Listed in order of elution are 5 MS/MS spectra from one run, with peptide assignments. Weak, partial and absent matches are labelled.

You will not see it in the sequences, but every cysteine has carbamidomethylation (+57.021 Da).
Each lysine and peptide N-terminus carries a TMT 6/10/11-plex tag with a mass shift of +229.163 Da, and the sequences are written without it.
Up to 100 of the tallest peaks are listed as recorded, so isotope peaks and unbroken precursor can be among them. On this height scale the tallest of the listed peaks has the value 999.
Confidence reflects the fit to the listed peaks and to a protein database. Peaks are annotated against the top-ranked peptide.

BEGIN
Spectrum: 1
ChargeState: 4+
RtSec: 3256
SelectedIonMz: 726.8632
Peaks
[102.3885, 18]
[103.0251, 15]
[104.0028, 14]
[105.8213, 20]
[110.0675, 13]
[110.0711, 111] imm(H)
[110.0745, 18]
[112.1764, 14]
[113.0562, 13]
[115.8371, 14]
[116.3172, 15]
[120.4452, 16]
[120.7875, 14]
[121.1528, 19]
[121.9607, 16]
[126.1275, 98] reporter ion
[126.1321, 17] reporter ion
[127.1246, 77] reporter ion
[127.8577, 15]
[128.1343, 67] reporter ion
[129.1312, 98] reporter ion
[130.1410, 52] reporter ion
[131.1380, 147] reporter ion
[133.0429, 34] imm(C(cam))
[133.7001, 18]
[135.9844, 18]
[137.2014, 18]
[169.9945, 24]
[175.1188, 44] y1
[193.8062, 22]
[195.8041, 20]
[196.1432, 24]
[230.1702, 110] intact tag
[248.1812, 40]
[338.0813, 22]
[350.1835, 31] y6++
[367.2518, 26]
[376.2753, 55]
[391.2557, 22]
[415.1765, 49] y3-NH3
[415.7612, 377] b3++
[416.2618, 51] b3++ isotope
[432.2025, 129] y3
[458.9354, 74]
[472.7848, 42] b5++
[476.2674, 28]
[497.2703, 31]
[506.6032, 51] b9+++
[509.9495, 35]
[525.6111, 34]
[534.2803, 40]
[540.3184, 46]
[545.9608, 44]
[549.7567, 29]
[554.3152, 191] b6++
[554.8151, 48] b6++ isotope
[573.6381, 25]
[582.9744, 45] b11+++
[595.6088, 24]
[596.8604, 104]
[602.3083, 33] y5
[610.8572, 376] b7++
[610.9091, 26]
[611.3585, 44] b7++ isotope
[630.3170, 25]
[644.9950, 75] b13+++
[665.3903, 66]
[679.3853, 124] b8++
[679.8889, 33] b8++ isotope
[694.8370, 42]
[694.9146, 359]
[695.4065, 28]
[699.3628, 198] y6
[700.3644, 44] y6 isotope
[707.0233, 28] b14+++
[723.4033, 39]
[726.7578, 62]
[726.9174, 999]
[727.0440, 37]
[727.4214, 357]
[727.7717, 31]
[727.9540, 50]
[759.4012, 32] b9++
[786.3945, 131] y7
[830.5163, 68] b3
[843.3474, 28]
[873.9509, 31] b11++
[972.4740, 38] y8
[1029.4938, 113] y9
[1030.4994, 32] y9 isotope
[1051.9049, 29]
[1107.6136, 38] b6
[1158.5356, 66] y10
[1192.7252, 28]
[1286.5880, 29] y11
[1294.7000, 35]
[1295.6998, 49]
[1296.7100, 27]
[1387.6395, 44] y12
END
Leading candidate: KQN(+0.98)GGYIHCTQEGWSPAVPCR [almost certain, 98%]
Intensity explained: 51% | Backbone bonds with an ion: 15 of 20 | Protein: Sushi domain-containing protein (A0ABI7ZLC8)

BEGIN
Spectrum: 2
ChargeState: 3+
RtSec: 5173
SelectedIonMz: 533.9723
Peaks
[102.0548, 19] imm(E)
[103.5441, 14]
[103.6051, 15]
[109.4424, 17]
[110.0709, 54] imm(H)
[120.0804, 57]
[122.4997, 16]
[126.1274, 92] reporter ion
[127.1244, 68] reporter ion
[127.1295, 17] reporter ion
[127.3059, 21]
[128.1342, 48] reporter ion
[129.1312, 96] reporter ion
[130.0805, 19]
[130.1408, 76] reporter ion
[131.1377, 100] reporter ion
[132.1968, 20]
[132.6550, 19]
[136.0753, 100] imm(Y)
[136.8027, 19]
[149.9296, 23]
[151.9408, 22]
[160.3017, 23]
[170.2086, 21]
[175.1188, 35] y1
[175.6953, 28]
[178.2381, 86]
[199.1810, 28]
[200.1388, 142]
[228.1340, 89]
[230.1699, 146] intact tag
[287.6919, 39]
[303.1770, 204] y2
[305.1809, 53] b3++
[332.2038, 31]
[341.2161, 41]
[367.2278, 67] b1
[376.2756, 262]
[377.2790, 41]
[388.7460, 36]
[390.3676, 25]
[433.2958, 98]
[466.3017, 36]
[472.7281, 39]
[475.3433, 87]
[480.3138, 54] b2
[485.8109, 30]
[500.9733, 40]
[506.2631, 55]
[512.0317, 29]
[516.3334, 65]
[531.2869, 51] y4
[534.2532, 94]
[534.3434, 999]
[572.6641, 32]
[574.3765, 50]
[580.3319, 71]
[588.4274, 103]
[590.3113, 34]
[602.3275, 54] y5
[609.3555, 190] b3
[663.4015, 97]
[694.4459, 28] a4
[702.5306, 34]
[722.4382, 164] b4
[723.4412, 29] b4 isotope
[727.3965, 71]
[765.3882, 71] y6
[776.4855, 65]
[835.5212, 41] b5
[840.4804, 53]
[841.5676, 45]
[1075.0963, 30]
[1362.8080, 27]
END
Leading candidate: HLEIIYAIN(+0.98)QR [almost certain, 98%]
Intensity explained: 35% | Backbone bonds with an ion: 9 of 10 | Protein: Alpha-1,4 glucan phosphorylase (PYGL, A0ABI7VWS2)

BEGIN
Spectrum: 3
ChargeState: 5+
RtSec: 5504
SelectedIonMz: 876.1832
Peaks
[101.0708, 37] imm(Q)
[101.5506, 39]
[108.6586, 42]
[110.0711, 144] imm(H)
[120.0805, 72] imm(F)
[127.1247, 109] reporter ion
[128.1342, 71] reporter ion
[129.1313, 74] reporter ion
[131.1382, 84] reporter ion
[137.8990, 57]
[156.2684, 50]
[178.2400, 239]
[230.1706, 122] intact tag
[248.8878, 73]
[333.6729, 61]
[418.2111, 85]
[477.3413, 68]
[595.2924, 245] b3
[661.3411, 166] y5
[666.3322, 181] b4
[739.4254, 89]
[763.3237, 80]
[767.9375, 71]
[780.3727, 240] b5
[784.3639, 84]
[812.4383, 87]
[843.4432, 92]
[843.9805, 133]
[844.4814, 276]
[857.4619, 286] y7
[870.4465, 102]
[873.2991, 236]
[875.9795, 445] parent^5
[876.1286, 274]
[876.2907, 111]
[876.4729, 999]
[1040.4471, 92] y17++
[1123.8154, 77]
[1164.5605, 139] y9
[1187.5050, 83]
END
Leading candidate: SYDANTQTGSNYCNRPTHPN(+0.98)GDCSHFCFPVPNFQR with an M+1 precursor [about even, 55%] / something else [about even, 45%]

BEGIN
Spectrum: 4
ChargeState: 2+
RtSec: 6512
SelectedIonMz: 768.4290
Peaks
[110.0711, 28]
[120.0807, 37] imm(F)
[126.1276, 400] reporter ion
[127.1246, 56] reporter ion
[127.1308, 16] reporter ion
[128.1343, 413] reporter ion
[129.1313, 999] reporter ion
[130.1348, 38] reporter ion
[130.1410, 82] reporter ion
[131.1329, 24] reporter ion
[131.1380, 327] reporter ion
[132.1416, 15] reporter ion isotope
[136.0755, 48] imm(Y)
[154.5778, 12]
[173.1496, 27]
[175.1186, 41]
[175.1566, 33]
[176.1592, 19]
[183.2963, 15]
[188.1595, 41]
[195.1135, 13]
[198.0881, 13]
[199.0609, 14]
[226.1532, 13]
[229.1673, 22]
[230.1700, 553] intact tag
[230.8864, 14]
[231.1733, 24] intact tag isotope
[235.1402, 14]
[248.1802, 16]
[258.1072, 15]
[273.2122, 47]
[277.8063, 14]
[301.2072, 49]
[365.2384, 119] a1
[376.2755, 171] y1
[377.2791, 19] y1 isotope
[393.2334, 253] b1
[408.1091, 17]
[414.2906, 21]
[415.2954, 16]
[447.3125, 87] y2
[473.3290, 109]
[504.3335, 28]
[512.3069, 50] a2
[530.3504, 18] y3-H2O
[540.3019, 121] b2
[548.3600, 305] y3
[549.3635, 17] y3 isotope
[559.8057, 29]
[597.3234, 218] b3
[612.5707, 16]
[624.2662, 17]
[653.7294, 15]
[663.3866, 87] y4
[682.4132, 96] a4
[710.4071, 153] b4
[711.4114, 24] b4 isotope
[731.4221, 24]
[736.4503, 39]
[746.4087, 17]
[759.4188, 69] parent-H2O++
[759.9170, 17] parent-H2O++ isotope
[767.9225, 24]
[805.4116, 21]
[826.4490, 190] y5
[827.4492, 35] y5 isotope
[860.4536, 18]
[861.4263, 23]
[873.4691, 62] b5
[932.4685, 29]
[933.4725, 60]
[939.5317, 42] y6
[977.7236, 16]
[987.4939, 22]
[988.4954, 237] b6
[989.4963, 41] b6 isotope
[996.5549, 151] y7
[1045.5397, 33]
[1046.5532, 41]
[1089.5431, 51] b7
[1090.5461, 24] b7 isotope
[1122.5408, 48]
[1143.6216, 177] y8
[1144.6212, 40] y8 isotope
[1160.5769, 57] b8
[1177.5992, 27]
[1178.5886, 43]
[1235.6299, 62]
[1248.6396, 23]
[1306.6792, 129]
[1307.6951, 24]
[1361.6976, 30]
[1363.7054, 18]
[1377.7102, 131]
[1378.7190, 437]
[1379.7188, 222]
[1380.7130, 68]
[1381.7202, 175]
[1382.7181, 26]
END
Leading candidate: YFGIYDTAK [almost certain, 99%]
Intensity explained: 70% | Backbone bonds with an ion: 8 of 8

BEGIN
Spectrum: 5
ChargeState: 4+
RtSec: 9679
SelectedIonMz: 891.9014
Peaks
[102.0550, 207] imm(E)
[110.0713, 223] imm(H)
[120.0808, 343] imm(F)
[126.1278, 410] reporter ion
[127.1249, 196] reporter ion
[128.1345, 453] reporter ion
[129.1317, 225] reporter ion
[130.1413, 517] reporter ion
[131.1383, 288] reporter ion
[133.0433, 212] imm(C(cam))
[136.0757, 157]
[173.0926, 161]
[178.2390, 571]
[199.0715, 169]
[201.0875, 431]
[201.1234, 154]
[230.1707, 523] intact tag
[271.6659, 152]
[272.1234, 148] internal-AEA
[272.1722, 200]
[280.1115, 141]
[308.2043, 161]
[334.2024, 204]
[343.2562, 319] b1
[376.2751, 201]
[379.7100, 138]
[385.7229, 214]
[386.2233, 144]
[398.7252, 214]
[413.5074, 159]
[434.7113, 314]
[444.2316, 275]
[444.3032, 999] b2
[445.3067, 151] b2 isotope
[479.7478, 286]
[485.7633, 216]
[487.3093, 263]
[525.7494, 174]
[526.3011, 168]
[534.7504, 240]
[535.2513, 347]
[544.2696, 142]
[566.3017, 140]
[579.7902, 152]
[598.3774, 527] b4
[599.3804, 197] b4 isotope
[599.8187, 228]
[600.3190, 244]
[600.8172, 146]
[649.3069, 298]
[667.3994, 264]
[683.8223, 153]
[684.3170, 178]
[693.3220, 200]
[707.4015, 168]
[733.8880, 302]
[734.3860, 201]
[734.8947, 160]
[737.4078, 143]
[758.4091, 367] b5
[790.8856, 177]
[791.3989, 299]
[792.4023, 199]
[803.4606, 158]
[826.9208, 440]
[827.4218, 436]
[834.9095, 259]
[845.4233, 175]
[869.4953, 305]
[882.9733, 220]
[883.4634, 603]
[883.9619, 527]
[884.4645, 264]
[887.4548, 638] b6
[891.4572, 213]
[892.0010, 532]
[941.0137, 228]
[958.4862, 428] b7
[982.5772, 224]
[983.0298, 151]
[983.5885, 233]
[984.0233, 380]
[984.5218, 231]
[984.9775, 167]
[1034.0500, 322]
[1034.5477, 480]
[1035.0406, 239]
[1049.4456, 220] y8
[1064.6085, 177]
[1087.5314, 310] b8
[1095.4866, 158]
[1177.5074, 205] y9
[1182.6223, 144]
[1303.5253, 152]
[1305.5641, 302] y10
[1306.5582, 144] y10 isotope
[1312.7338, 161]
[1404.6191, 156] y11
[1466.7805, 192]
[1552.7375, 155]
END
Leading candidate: LTPGCEAEAEAEAM(+15.99)CFFVQQFTDMEHNR with an M+1 precursor [highly likely, 90%]
Intensity explained: 33% | Backbone bonds with an ion: 11 of 27 | Protein: Fatty acid synthase (FASN, A0ABI7YDG3)

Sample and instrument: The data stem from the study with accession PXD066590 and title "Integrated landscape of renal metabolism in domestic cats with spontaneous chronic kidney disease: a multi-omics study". The sample comes from Felis catus. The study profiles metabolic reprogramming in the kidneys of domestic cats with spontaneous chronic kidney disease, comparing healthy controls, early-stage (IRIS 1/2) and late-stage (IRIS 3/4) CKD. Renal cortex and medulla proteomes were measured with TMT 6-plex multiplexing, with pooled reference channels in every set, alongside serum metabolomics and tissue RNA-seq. Peptides were produced with trypsin as the protease. The mass spectrometer used for acquisition was Orbitrap Fusion Lumos.